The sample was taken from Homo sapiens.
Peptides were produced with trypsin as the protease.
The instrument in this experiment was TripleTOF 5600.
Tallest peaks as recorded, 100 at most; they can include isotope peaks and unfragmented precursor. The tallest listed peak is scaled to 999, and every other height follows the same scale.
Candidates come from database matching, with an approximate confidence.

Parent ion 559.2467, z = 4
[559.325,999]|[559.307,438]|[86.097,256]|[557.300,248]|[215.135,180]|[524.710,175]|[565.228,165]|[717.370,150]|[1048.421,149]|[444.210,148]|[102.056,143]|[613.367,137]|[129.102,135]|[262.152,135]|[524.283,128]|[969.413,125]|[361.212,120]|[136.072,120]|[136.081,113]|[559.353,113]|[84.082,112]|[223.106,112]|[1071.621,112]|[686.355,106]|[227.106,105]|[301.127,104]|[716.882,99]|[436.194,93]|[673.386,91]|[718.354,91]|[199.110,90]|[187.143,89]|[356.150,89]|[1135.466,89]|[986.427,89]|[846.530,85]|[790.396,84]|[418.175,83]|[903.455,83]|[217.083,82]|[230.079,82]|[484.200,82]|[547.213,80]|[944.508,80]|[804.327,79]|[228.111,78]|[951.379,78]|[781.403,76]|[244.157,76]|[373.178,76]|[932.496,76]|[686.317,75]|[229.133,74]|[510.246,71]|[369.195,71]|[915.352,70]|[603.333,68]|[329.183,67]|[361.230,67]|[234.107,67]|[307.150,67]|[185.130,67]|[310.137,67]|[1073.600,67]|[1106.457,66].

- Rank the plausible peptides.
  KAEDIENDALSPEEQEEC(cam)K
Match confidence: high

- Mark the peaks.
  307.150 = y(2) +C(cam)K; 436.194 = y(3) +E; 565.228 = y(4) +E; 951.379 = y(7) +EEQ; 1048.421 = y(8) +P; 524.710 = y(8)^2; 1135.466 = y(9) +S; 329.183 = b(3) +KAE; 444.210 = b(4) +D; 557.300 = b(5) +I; 986.427 = b(9); 129.102 = y(1)-H2O; 418.175 = y(3)-H2O; 547.213 = y(4)-H2O; 804.327 = y(6)-H2O; 969.413 = b(9)-NH3; 84.082 = immonium K-NH3; 86.097 = immonium L/I; 102.056 = immonium E

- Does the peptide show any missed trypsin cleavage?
  1, on the C-terminal side of K1.

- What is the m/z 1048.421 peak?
  The ion y(8) accounts for m/z 1048.421: the last 8 residues (PEEQEECK), charge 1+.